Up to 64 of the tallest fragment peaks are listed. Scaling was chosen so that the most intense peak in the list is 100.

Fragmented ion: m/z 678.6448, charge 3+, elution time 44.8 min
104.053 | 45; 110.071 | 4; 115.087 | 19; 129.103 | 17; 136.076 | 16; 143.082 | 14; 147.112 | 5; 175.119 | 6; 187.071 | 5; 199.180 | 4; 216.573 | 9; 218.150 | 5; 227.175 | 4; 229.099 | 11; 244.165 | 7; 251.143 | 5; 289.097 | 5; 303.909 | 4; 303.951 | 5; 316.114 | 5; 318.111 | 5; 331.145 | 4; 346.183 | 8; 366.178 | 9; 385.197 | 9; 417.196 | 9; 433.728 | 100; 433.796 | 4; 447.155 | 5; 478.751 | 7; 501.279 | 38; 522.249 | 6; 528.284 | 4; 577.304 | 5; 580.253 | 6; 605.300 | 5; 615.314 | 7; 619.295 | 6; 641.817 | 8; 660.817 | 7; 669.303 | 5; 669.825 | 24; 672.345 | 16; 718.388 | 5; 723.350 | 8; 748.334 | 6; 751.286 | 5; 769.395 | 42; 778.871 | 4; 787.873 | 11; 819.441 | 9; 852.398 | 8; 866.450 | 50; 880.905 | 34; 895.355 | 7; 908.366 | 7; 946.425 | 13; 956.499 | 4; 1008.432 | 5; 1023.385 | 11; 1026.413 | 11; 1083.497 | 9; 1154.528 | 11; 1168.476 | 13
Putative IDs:
1. AAMGEEYKAGC[Carbamidomethyl]PPGNPTAGR - near certain
Modifications: carbamidomethylation on C11
Chemical formula: C84H132N26O29S2
Calculated mass: 2032.9095 Da
Precursor error: +1.5 ppm
Backbone bonds with an ion: 15 of 19
Protein: Tryptophan--tRNA ligase, cytoplasmic (Wars1, P32921)
Location: 56-75
Protein's organism: Mus musculus
Order taken from the database: P16-G19
Assigned peaks: 104.053 -> immonium M; 115.087 -> a2; 136.076 -> immonium Y; 143.082 -> b2; 175.119 -> y1; 187.071 -> GE internal; 251.143 -> y5^2+; 289.097 -> AGC[Carbamidomethyl] internal; 316.114 -> GEE internal; 318.111 -> MGE internal; 331.145 -> b4; 366.178 -> PPGN internal; 385.197 -> y8^2+; 433.728 -> y9^2+; 447.155 -> MGEE internal; 501.279 -> y5; 615.314 -> y6; 641.817 -> y13^2+; 672.345 -> y7; 723.350 -> y14^2+; 769.395 -> y8; 778.871 -> y15-H2O^2+; 787.873 -> y15^2+; 852.398 -> y16^2+; 866.450 -> y9; 880.905 -> y17^2+; 946.425 -> y18^2+; 1008.432 -> b10; 1083.497 -> y11; 1154.528 -> y12; 1168.476 -> b11

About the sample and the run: The biological source of the sample is Mus musculus. The sample: genotype: wild type; health: healthy. Proteins were proteolysed with trypsin. The mass spectrometer used was Q Exactive HF-X, with HCD as the fragmentation method.